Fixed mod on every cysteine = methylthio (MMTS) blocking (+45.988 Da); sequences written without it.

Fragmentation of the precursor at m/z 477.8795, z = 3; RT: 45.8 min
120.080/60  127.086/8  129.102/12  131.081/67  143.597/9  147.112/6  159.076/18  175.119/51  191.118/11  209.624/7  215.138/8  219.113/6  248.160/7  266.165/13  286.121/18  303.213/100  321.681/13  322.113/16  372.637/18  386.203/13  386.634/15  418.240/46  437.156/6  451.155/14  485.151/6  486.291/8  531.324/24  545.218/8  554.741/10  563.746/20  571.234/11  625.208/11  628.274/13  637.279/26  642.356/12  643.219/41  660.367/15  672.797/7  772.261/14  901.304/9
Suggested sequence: SAFAEDEELDKR with a sodium ion in place of a proton (+21.982 Da); the site is not settled
Est. probability: 0.90
Alternatives: -
Fragment annotation:
imm(F): 120.080
a2: 131.081
y2-17^2: 143.597
b2: 159.076
y1: 175.119
internal AF-28: 191.118
y3^2: 209.624
internal AF: 219.113
y4^2: 266.165
y2: 303.213
y5-18^2: 321.681
y3: 418.240
y4: 531.324
y9-18^2: 554.741
y9^2: 563.746
y10-18^2: 628.274
y10^2: 637.279
y5-18: 642.356
y5: 660.367
y11^2: 672.797

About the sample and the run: Sample species: Marchantia polymorpha. Peptides were generated by digestion with trypsin. Acquisition details: instrument Orbitrap Exploris 480, fragmentation HCD.